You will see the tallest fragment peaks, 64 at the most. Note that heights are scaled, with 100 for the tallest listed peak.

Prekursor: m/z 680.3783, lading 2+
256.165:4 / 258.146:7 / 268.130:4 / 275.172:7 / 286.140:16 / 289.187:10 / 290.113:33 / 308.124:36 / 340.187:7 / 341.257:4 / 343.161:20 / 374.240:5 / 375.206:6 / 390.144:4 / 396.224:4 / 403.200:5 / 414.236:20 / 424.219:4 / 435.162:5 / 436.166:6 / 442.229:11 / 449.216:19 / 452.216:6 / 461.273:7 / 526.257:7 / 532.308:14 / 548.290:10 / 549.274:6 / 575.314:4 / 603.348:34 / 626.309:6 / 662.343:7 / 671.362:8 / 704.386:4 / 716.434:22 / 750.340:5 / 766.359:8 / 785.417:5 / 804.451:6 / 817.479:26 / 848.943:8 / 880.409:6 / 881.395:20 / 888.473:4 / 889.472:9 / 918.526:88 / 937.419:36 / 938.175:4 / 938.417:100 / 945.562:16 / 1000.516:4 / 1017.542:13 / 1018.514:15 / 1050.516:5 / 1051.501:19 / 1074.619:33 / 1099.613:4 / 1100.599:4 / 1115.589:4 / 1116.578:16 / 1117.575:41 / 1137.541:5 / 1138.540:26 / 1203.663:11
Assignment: GVEGVTTIAASVGAK, probability 99%
PTMs: none
Theoretical neutral mass: 1358.7405 Da
Mass error: +1.1 ppm
Matched intensity: 37%
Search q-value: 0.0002
Protein: NADP oxidoreductase, coenzyme F420-dependent (MXAN_2180, Q1DAC0)
Species: Myxococcus xanthus
Order not shown by the fragments: G1-V2, G13-K15
Fragment assignments:
256.165 → IAA internal
258.146 → a3
268.130 → b3-H2O
275.172 → y3
286.140 → b3
343.161 → b4
374.240 → y4
414.236 → a5
424.219 → b5-H2O
442.229 → b5
461.273 → y5
532.308 → y6
603.348 → y7
626.309 → b7-H2O
716.434 → y8
817.479 → y9
918.526 → y10
1074.619 → y12
1203.663 → y13

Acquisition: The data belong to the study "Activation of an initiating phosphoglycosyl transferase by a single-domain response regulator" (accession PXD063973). This one is from Myxococcus xanthus DK 1622. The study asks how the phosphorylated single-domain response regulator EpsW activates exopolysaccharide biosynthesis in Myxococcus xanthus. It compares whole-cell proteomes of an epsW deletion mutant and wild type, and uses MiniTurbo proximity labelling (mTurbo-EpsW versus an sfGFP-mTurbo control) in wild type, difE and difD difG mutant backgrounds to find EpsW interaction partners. Conditions of this sample: strain: DK1622 background; material: cells. Digest: trypsin. How were the spectra acquired? On Orbitrap Exploris 480, using HCD.